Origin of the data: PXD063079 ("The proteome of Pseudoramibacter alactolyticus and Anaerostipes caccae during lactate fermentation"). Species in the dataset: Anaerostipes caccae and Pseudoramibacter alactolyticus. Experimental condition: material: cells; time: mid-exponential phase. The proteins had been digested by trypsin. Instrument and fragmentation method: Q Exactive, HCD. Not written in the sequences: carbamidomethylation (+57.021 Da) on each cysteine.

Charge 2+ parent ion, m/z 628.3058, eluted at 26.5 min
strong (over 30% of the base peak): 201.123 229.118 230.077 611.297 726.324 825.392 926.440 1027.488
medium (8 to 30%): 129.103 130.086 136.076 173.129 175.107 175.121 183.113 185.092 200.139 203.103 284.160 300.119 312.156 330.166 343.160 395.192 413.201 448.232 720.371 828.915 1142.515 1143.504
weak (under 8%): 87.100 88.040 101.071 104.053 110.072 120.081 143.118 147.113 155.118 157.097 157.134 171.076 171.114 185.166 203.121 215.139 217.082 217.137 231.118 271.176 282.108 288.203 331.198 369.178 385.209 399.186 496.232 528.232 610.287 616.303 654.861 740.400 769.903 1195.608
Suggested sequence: LDTTVDYCIR
Chance of being right: 99%
Competing matches: nothing close
Modified residues: only the fixed ones | Monoisotopic mass: 1254.5914 Da | Precursor mass error: +4.5 ppm | Bond coverage: 9 of 9 | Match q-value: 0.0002 | Taxon: Anaerostipes caccae | Neutral mass: 1254.597 Da | Order taken from the database: none
Interpreted peaks: 175.12 y1 +R; 288.20 y2 +I; 448.23 y3 +C; 611.30 y4 +Y; 726.32 y5 +D; 825.39 y6 +V; 413.20 y6^2+; 926.44 y7 +T; 1027.49 y8 +T; 1142.52 y9 +D; 229.12 b2 +LD; 330.17 b3 +T; 271.18 y2-NH3; 312.16 b3-H2O; 201.12 a2; 175.11 int. TT-CO; 185.09 int. TT-H2O; 203.10 int. TT; 217.08 int. DT; 88.04 immonium D; 136.08 immonium Y